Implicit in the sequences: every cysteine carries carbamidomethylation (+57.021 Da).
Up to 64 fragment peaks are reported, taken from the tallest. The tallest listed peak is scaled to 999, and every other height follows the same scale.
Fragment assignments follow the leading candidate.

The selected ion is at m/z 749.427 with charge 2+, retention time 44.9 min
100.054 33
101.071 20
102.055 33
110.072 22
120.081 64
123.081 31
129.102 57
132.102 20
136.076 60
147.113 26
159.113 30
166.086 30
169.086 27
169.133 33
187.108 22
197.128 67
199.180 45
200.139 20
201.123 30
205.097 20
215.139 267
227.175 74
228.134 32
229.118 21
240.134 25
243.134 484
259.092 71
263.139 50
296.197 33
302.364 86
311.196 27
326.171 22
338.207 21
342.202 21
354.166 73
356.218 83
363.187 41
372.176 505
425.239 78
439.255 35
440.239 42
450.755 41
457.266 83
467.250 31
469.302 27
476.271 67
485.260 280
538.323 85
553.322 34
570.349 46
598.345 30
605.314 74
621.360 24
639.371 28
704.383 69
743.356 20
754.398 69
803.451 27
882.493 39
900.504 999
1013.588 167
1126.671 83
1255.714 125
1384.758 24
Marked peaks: 102.06 = immonium E, 129.10 = y1-H2O, 147.11 = y1, 169.13 = internal-PV-CO, 197.13 = internal-PV, 199.18 = internal-LL-CO, 201.12 = internal-VE-CO, 215.14 = a2, 227.18 = internal-LL, 229.12 = internal-VE, 243.13 = b2, 259.09 = internal-EE, 296.20 = internal-PVV, 338.21 = internal-ELL-H2O, 342.20 = internal-VEL, 354.17 = b3-H2O, 356.22 = internal-ELL, 363.19 = y3, 372.18 = b3, 425.24 = internal-PVVE, 450.76 = y8(2+), 457.27 = a4, 467.25 = b4-H2O, 476.27 = y4, 485.26 = b4, 538.32 = internal-PVVEL, 570.35 = a5, 598.35 = b5, 605.31 = y5, 639.37 = internal-PVVELT, 704.38 = y6, 803.45 = y7, 882.49 = y8-H2O, 900.50 = y8, 1013.59 = y9, 1126.67 = y10, 1255.71 = y11, 1384.76 = y12
Peptide: IEELLPVVELTDK
How sure: confident
Could also be: none in contention
PTMs: none; Calculated monoisotopic mass: 1496.8338 Da; Share of listed intensity explained: 83%; Bond coverage: 11 of 12; From protein: Methionine import ATP-binding protein MetN (metN, Q5ZUG5); Protein positions: 117-129; Precursor neutral mass: 1496.839 Da

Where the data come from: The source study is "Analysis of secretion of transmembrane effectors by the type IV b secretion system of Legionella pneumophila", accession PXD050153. The sample derives from Legionella pneumophila. Cleaved with trypsin. Fragmentation: HCD; instrument: Q Exactive.